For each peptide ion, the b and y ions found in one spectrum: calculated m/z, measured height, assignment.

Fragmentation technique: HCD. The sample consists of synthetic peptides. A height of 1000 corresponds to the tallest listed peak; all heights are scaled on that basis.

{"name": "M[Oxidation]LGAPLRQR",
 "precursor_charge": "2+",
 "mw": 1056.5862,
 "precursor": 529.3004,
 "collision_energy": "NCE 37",
 "ions": [[175.119,1000,"y1"],[261.127,581,"b2"],[303.178,194,"y2"],[318.148,274,"b3"],[335.211,419,"y5 2+"],[370.730,177,"y6 2+"],[389.185,48,"b4"],[399.241,355,"y7 2+"],[455.783,581,"y8 2+"],[459.279,32,"y3"],[572.363,48,"y4"],[599.322,32,"b6"],[669.415,500,"y5"],[740.453,65,"y6"],[797.474,516,"y7"],[883.482,48,"b8"],[910.558,48,"y8"]]}

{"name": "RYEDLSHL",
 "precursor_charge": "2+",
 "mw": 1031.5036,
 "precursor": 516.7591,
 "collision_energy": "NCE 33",
 "ions": [[132.102,80,"y1"],[269.161,280,"y2"],[320.172,20,"b2"],[356.193,70,"y3"],[449.214,20,"b3"],[451.212,250,"b7 2+"],[469.277,50,"y4"],[564.241,400,"b4"],[584.304,20,"y5"],[677.325,190,"b5"],[764.357,1000,"b6"],[876.410,20,"y7"],[901.416,60,"b7"]]}

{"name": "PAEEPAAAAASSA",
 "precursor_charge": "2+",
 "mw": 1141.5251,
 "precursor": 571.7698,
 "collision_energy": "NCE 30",
 "ions": [[169.097,203,"b2"],[177.087,865,"y2"],[264.119,405,"y3"],[298.140,216,"b3"],[335.156,81,"y4"],[406.193,216,"y5"],[427.182,567,"b4"],[477.230,108,"y6"],[524.235,54,"b5"],[595.272,162,"b6"],[666.309,540,"b7"],[716.357,41,"y9"],[737.346,1000,"b8"],[808.384,662,"b9"],[879.421,351,"b10"],[966.453,108,"b11"]]}

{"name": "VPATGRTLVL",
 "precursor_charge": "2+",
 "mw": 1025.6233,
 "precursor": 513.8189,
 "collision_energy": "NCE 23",
 "ions": [[132.102,37,"y1"],[197.128,86,"b2"],[231.170,37,"y2"],[268.166,37,"b3"],[369.213,12,"b4"],[398.737,123,"b8 2+"],[448.272,222,"b9 2+"],[464.285,1000,"y9 2+"],[658.425,49,"y6"],[759.472,86,"y7"],[796.468,62,"b8"],[830.509,198,"y8"],[895.536,37,"b9"],[927.562,74,"y9"]]}

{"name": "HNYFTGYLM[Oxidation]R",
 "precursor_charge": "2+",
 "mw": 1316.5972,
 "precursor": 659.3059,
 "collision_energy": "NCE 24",
 "ions": [[175.119,50,"y1"],[252.109,1000,"b2"],[322.154,20,"y2"],[415.172,240,"b3"],[435.238,30,"y3"],[562.241,120,"b4"],[590.776,50,"y9 2+"],[598.302,30,"y4"],[655.323,150,"y5"],[663.289,50,"b5"],[720.310,20,"b6"],[756.371,200,"y6"],[883.373,20,"b7"],[903.439,280,"y7"],[996.457,20,"b8"],[1066.503,520,"y8"],[1143.493,20,"b9"],[1180.546,390,"y9"]]}

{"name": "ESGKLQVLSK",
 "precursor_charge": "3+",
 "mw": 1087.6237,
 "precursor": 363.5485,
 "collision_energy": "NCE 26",
 "ions": [[147.113,320,"y1"],[174.118,60,"y3 2+"],[223.652,40,"y4 2+"],[234.145,1000,"y2"],[344.224,30,"y6 2+"],[347.229,900,"y3"],[408.271,90,"y7 2+"],[436.782,380,"y8 2+"],[446.297,500,"y4"],[480.298,230,"y9 2+"],[574.356,110,"y5"],[687.440,240,"y6"]]}

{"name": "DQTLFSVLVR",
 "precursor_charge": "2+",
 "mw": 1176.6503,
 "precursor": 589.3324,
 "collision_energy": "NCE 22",
 "ions": [[175.119,60,"y1"],[244.093,570,"b2"],[274.187,100,"y2"],[345.140,310,"b3"],[387.271,130,"y3"],[458.225,180,"b4"],[467.790,30,"y8 2+"],[486.340,90,"y4"],[531.819,10,"y9 2+"],[573.372,420,"y5"],[605.293,90,"b5"],[692.325,20,"b6"],[720.440,1000,"y6"],[791.393,10,"b7"],[833.524,390,"y7"],[904.477,20,"b8"],[934.572,670,"y8"],[1003.546,10,"b9"]]}

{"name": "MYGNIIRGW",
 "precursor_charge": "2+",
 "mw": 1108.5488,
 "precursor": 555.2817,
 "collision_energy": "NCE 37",
 "ions": [[205.097,30,"y1"],[262.119,30,"y2"],[295.111,80,"b2"],[352.133,50,"b3"],[418.220,130,"y3"],[466.175,20,"b4"],[531.304,290,"y4"],[644.388,130,"y5"],[758.431,140,"y6"],[815.452,1000,"y7"],[978.516,350,"y8"]]}

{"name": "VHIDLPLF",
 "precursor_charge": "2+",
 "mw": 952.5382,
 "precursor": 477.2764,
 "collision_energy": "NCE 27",
 "ions": [[166.086,840,"y1"],[237.135,50,"b2"],[279.170,60,"y2"],[338.195,150,"b6 2+"],[376.223,90,"y3"],[465.246,120,"b4"],[578.330,1000,"b5"],[675.382,180,"b6"],[788.466,240,"b7"]]}

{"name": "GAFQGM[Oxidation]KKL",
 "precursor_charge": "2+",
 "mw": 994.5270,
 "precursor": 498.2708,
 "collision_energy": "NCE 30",
 "ions": [[129.066,180,"b2"],[132.102,50,"y1"],[260.197,200,"y2"],[276.134,610,"b3"],[360.707,110,"y6 2+"],[388.292,110,"y3"],[404.193,60,"b4"],[432.723,150,"b8 2+"],[434.241,1000,"y7 2+"],[469.760,200,"y8 2+"],[535.327,30,"y4"],[592.349,610,"y5"],[720.407,240,"y6"],[864.440,30,"b8"],[867.476,200,"y7"]]}

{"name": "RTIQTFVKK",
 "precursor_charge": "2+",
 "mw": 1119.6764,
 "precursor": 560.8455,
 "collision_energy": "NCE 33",
 "ions": [[147.113,614,"y1"],[250.153,45,"b4 2+"],[275.208,409,"y2"],[300.677,45,"b5 2+"],[371.240,68,"b3"],[374.276,91,"y3"],[499.299,136,"b4"],[600.346,466,"b5"],[747.415,761,"b6"],[846.483,1000,"b7"],[974.578,511,"b8"]]}

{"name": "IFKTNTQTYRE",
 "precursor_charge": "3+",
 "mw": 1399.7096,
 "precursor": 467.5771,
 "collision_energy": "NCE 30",
 "ions": [[148.060,450,"y1"],[261.160,90,"b2"],[284.640,40,"y4 2+"],[304.162,90,"y2"],[353.200,70,"b6 2+"],[467.225,950,"y3"],[467.753,620,"b8 2+"],[568.273,990,"y4"],[570.786,890,"y9 2+"],[644.320,1000,"y10 2+"],[696.331,290,"y5"],[705.393,50,"b6"],[797.379,140,"y6"],[911.422,220,"y7"],[1012.469,540,"y8"]]}

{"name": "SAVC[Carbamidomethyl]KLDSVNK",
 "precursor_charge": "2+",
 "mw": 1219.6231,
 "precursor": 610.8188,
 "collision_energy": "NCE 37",
 "ions": [[147.113,560,"y1"],[159.076,880,"b2"],[258.145,390,"b3"],[261.156,1000,"y2"],[360.224,70,"y3"],[418.175,80,"b4"],[447.256,580,"y4"],[482.250,460,"y8 2+"],[531.784,200,"y9 2+"],[546.270,70,"b5"],[562.283,440,"y5"],[659.354,190,"b6"],[675.367,890,"y6"],[774.381,210,"b7"],[803.462,590,"y7"],[861.413,100,"b8"],[960.482,90,"b9"],[963.493,640,"y8"],[1062.561,220,"y9"],[1074.525,60,"b10"]]}